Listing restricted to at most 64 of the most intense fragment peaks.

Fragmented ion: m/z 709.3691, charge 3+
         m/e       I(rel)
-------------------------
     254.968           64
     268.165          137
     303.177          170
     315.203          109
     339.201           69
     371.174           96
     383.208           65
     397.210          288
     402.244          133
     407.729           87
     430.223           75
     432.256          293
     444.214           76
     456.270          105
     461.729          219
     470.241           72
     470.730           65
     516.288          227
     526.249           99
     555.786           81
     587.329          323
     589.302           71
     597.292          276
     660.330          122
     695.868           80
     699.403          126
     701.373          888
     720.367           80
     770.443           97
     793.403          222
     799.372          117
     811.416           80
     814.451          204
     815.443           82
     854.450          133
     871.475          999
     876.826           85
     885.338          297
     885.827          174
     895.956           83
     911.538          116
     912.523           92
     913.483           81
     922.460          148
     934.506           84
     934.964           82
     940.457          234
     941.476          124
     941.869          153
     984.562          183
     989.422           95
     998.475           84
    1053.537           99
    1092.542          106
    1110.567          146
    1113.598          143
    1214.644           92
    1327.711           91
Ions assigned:
ion	m/z
y2	303.177
y3	402.244
y4	516.288
y5	587.329
y6	701.373
y7	814.451
y7^2	407.729
y8	871.475
y9	984.562
y10	1113.598
y11	1214.644
b4	371.174
b5	470.241
b8	799.372
y8-NH3	854.450
int PAV	268.165
int PAVE	397.210
int PAVEE	526.249
Shortlist:
1. AMPAVEEALTELGLNANVQR (confidence 0.99)
Modifications: none | Chemical formula: C90H152N26O31S | Monoisotopic mass: 2125.0838 Da | Mass error: +0.8 ppm | Intensity explained: 48% | Backbone bonds with an ion: 13 of 19 | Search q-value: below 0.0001 | Order not shown by the fragments: A1-A4, E6-A8, Q19-R20

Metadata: The origin of the sample is Myxococcus xanthus DK 1622. The proteins were cleaved with trypsin. Recorded with HCD fragmentation (instrument: Orbitrap Exploris 480).